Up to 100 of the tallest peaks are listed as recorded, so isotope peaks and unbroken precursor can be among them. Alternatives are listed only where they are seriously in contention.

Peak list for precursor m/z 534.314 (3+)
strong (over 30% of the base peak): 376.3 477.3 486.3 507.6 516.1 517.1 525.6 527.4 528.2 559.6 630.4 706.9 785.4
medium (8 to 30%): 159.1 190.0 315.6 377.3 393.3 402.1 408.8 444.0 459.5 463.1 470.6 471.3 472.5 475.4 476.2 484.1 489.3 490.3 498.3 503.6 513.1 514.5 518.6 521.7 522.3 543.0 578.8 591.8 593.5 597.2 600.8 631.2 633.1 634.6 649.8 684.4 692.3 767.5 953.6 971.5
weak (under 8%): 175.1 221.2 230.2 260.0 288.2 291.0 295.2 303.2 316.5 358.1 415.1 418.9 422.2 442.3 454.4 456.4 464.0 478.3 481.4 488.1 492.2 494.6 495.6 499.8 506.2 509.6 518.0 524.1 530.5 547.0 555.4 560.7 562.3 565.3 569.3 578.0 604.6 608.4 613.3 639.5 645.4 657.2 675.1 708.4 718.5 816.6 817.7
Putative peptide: [TMT6plex]-LLLDTWIDVQR
Probability correct: 99%
Modified residues: a TMT 6/10/11-plex tag on the N-terminus
Calculated mass: 1599.9187 Da
Intensity explained: 41%
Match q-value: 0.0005
Observed mass: 1599.920 Da
Fragment ions:
- y4 or y8++, 517.1
- y5, 630.4
- b6-H2O++, 477.3
- prec-H2O+++, 528.2
- b5, 785.4
- b6++, 486.3
- y5++, 315.6
- b4, 684.4
- y7++, 459.5
- y6++, 408.8
- b7++, 543.0
- y3, 402.1
- imm W, 159.1
- b5-H2O, 767.5
- b9++, 649.8
- b6, 971.5
- b8++, 600.8
- b5++, 393.3
- y5 isotope, 631.2
- b3, 569.3
- y2, 303.2
- b2, 456.4
- y1, 175.1

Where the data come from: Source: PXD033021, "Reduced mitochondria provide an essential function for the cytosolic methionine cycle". Sample from Paratrimastix pyriformis. Sample conditions: material: cells; tmt channels: differential centrifugation subcellular fractions (LOPIT). Protease for the digest: trypsin. Which instrument and fragmentation? Orbitrap Fusion and CID. Expect fragment mass errors of up to 0.5 m/z.